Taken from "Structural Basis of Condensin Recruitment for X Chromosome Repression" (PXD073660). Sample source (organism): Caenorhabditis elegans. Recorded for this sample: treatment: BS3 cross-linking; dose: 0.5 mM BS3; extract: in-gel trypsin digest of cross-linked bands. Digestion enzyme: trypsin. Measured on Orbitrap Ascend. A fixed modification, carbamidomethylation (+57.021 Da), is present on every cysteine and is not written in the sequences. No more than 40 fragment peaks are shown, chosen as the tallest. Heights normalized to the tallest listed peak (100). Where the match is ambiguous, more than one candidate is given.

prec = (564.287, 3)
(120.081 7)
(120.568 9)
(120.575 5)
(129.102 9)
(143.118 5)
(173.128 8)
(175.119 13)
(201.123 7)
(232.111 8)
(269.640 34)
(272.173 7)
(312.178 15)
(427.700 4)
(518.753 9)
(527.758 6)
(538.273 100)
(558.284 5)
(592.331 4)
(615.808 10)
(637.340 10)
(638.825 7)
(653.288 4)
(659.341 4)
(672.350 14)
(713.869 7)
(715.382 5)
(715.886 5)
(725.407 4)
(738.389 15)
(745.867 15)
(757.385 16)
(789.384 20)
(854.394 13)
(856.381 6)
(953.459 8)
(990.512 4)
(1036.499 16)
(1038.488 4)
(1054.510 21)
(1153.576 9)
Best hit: LSM[+15.9949]IIEEVTVPEHR + a sodium ion in place of a proton (+21.982 Da) (site open)
Match confidence: strong
Other candidates: none
Observed mass: 1689.839 Da
Marked peaks: 175.12 [y1+], 312.18 [y2+], 538.27 [y4+], 269.64 [y4++], 637.34 [y5+], 738.39 [y6+], 615.81 [y10++], 672.35 [y11++], 745.87 [y12++], 789.38 [y13++], 201.12 [b2+], 854.39 [b7+], 953.46 [b8+], 1054.51 [b9+], 1153.58 [b10+], 713.87 [y12-CH4SO++], 757.39 [y13-CH4SO++], 990.51 [b9-CH4SO+], 1036.50 [b9-H2O+], 173.13 [a2+], 558.28 [parent-H2O+++]